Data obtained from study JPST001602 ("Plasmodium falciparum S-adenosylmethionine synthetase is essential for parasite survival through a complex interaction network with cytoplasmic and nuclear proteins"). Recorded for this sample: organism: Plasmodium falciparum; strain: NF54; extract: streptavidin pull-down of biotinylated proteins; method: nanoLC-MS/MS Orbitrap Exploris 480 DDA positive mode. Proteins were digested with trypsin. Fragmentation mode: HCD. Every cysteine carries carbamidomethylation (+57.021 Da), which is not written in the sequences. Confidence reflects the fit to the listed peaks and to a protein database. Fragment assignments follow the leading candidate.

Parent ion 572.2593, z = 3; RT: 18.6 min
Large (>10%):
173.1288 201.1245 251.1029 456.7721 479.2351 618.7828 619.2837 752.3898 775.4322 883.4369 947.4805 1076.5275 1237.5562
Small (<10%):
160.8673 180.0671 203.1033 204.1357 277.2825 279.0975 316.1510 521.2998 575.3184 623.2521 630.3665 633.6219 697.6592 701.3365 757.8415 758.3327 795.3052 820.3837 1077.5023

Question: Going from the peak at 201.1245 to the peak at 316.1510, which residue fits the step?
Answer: gap=115.0265; residue=aspartate (D); residue mass=115.0269

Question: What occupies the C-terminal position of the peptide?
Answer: Residue: lysine (K).

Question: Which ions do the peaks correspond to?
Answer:
204.1357	y2 +GK
575.3184	y5 +NEK
775.4322	y7 +SL
947.4805	y9 +GD
1076.5275	y10 +E
618.7828	y11++ +C
201.1245	b2 +SI
316.1510	b3 +D
173.1288	a2
251.1029	DY-CO internal
279.0975	DY internal
619.2837	y11++ M+1

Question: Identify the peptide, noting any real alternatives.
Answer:
1) SIDYCEGDSLNEKGK | 99%